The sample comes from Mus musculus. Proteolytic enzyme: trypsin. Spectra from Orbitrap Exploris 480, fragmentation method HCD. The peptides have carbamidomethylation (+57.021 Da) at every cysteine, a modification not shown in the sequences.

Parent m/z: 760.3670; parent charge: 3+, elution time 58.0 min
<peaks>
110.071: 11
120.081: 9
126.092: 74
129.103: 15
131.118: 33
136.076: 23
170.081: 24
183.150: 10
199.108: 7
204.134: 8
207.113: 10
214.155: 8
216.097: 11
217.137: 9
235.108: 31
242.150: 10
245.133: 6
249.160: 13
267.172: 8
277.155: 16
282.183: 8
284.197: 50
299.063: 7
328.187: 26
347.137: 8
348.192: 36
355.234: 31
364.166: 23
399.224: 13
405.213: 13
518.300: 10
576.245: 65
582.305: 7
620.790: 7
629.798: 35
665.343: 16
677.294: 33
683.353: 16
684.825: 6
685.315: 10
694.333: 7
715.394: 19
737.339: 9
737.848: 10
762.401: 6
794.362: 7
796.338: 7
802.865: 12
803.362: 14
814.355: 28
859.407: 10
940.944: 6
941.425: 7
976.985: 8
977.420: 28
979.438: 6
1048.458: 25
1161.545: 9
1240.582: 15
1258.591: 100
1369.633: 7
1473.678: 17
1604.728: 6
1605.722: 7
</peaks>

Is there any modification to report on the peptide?
Yes, it bears malonylation on K2.

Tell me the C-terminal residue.
K = lysine.

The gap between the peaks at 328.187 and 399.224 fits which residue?
gap=71.037; residue=alanine (A); residue mass=71.037

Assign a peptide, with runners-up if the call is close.
LK[+86.0004]AYLMSQPLAYHTPDCGK
ID confidence: 99%

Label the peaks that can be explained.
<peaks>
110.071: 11 imm. H
120.081: 9 unassigned
126.092: 74 unassigned
129.103: 15 y1-H2O
131.118: 33 unassigned
136.076: 23 imm. Y
170.081: 24 unassigned
183.150: 10 unassigned
199.108: 7 int(TP)
204.134: 8 y2
207.113: 10 int(AY-CO)
214.155: 8 unassigned
216.097: 11 int(SQ)
217.137: 9 int(LM-CO)
235.108: 31 int(AY)
242.150: 10 unassigned
245.133: 6 int(LM)
249.160: 13 int(YL-CO)
267.172: 8 unassigned
277.155: 16 int(YL)
282.183: 8 int(PLA)
284.197: 50 unassigned
299.063: 7 unassigned
328.187: 26 b2
347.137: 8 y3-NH3
348.192: 36 int(AYL)
355.234: 31 unassigned
364.166: 23 y3
399.224: 13 b3
405.213: 13 unassigned
518.300: 10 unassigned
576.245: 65 y5
582.305: 7 int(PLAYH)
620.790: 7 y11-H2O^2
629.798: 35 y11^2
665.343: 16 unassigned
677.294: 33 y6
683.353: 16 int(PLAYHT)
684.825: 6 y12-H2O^2
685.315: 10 y12-NH3^2
694.333: 7 unassigned
715.394: 19 unassigned
737.339: 9 y13^2
737.848: 10 unassigned
762.401: 6 unassigned
794.362: 7 unassigned
796.338: 7 y7-H2O
802.865: 12 y14^2
803.362: 14 y14^2 M+1
814.355: 28 y7
859.407: 10 y15^2
940.944: 6 y16^2
941.425: 7 unassigned
976.985: 8 unassigned
977.420: 28 y8
979.438: 6 unassigned
1048.458: 25 y9
1161.545: 9 y10
1240.582: 15 y11-H2O
1258.591: 100 y11
1369.633: 7 y12-NH3
1473.678: 17 y13
1604.728: 6 y14
1605.722: 7 y14 M+1
</peaks>

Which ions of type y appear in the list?
y2, y3, y5, y6, y7, y8, y9, y10, y11, y13, y14, y15 and y16.

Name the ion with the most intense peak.
The peak at m/z 1258.591 belongs to y11, i.e. the last 11 residues (PLAYHTPDCGK), charge 1+.